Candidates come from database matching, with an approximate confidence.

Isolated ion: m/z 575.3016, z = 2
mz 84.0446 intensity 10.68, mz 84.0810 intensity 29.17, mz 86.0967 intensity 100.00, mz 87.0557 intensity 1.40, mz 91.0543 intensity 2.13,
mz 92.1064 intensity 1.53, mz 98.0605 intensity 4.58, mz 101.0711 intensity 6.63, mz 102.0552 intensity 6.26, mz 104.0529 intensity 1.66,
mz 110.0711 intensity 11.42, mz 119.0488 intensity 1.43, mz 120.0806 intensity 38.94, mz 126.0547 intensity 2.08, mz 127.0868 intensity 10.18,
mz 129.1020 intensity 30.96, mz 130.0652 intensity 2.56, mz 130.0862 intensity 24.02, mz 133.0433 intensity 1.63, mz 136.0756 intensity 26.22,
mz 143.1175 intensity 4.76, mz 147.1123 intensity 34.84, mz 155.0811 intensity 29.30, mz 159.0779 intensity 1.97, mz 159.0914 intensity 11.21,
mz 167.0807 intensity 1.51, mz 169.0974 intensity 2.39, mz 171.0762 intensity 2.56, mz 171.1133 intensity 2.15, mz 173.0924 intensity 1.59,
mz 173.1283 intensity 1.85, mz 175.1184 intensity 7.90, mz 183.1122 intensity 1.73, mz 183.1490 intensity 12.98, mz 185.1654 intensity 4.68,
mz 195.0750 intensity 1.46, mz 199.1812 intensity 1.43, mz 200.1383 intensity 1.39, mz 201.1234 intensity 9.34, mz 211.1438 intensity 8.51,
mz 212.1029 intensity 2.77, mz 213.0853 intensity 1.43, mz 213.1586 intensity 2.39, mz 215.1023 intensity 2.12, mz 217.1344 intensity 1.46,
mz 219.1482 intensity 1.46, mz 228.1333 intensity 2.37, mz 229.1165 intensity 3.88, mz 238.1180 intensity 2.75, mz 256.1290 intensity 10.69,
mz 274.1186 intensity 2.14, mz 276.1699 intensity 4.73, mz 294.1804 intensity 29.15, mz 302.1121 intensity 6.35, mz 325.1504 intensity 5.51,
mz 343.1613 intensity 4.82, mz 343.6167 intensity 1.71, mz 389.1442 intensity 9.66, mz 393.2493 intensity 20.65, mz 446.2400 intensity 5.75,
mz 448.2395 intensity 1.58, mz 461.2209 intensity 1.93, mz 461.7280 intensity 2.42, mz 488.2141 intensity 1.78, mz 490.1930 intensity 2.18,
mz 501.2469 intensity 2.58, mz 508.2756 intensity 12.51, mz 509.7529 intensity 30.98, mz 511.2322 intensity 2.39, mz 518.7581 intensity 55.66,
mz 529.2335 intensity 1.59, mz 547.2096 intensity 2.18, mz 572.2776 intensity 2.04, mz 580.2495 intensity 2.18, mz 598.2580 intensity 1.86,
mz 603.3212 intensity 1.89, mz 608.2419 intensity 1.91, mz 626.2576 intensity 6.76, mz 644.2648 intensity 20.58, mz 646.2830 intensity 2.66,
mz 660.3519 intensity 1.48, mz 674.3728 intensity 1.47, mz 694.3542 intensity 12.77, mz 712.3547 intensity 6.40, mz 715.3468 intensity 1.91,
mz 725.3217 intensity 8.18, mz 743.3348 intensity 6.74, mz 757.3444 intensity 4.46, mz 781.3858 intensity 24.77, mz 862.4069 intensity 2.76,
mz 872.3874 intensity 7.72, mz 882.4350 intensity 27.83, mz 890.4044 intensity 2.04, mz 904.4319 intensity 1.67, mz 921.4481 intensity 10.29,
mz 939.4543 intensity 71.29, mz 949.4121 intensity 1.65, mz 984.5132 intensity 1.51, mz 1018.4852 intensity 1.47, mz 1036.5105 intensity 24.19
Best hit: IPGTSWDVFK
Estimated confidence: very strong
Other possibilities: n/a
Mods: none
Formula: C55H80N12O15
Calculated mass: 1148.5866 Da
Mass error: +1.8 ppm
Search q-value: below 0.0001
Fragment matches: 84.0810 = immonium K-NH3, 86.0967 = immonium L/I, 120.0806 = immonium F, 127.0868 = int PG-CO, 129.1020 = y1-H2O, 130.0862 = y1-NH3, 147.1123 = y1, 155.0811 = int PG, 159.0779 = int GT, 159.0914 = immonium W, 183.1490 = a2, 211.1438 = b2, 215.1023 = int DV, 238.1180 = int PGT-H2O, 256.1290 = int PGT, 274.1186 = int SW, 276.1699 = y2-H2O, 294.1804 = y2, 302.1121 = int WD, 343.1613 = int PGTS, 389.1442 = int SWD, 393.2493 = y3, 461.2209 = y8-H2O^2, 488.2141 = int SWDV, 490.1930 = int TSWD, 508.2756 = y4, 509.7529 = y9-H2O^2, 518.7581 = y9^2, 644.2648 = int PGTSWD, 694.3542 = y5, 757.3444 = b7, 781.3858 = y6, 882.4350 = y7, 921.4481 = y8-H2O, 939.4543 = y8, 1036.5105 = y9

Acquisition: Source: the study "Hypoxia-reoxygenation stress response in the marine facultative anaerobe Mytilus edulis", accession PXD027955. Origin (species): Mytilus edulis. Recorded for this sample: material: digestive gland mitochondria; extract: phosphoprotein enrichment; treatment: hypoxia-reoxygenation (10 min anoxia, 15 min reoxygenation). The proteins had been digested by trypsin. Data were collected on Q Exactive.